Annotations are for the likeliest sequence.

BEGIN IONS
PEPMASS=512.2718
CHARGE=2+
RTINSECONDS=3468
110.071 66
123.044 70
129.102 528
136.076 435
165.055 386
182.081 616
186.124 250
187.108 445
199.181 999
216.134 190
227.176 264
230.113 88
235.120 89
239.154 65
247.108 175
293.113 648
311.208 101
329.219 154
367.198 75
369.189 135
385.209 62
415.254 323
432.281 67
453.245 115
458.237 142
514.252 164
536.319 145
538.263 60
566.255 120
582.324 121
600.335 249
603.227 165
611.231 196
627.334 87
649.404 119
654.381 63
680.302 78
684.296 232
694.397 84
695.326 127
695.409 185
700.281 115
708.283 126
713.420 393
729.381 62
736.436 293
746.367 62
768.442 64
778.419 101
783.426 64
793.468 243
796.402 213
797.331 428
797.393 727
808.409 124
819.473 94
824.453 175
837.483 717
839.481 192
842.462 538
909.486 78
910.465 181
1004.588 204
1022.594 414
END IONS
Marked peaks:
182.081,y1 +Y
695.326,y6
808.409,y7 +L
216.134,b2 +SK
329.219,b3 +L
600.335,b6 +PSS
713.420,b7 +I
842.462,b8 +E
293.113,y2-H2O
311.208,b3-H2O
582.324,b6-H2O
695.409,b7-H2O
824.453,b8-H2O
385.209,internal LPSS
514.252,internal PSSIE
136.076,immonium Y
Top candidate: SKLPSSIEY 99%
Chemical formula: C46H74N10O16 | Share of listed intensity explained: 30% | Precursor neutral mass: 1022.529 Da | Stretches of unproven order: S1-K2, P4-S6

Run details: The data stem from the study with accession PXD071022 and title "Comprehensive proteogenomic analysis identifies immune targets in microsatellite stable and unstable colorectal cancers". The analysed material came from Homo sapiens. The sample: material: primary tumor tissue (colon); clinical group: colorectal adenocarcinoma; extract: HLA class I peptides (W6/32 immunoprecipitation). No enzymatic digestion preceded the measurement of these peptides. The mass spectrometer used for acquisition was Orbitrap Ascend.